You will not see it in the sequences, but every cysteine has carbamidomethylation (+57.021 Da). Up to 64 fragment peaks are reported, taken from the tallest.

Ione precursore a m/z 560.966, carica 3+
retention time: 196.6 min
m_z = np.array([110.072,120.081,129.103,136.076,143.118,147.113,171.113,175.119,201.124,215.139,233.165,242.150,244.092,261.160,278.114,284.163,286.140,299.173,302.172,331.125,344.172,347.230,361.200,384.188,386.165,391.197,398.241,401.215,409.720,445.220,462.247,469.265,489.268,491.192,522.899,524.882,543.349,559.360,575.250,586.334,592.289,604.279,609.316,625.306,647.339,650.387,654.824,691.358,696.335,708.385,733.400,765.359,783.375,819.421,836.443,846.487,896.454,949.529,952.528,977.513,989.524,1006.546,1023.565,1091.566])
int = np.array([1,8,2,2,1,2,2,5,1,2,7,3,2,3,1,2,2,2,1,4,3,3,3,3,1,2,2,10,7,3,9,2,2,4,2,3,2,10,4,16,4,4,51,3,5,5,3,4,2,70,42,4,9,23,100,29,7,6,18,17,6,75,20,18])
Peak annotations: 175.119 y1, 401.215 y3, 586.334 y5, 733.400 y6, 846.487 y7, 977.513 y8, 489.268 y8^2, 1091.566 y9, 261.160 b2, 384.188 y3-17, 233.165 a2, 331.125 int. SEN, 120.081 imm(F)
Candidate: FLISENMLFGKPER
Est. probability: 99%
Mods: none; Theoretical neutral mass: 1679.8705 Da; Matched intensity: 24%; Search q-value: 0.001
Another precursor seems to contribute: M(ox)QTNLQTLGEVLLSHSSTHK, charge 4, m/z 560.79; its peaks: 147.113 y1, 491.192 b4, 604.279 b5, 783.375 y7, 896.454 y8

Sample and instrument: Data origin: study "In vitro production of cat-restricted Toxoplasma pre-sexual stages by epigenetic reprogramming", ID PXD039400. Species listed for the study: Homo sapiens and Toxoplasma gondii RH. Sample details: strain: RH AP2XII-1 mAID / AP2XI-2 mAID; material: infected human foreskin fibroblast cells; genotype: AP2XII-1 and AP2XI-2 conditional double knockdown (auxin-inducible degron); treatment: indole-3-acetic acid (AP2 depletion); time: 48 h; medium: DMEM with 10% fetal bovine serum. The digestion used trypsin. The peptides were measured on Q Exactive HF.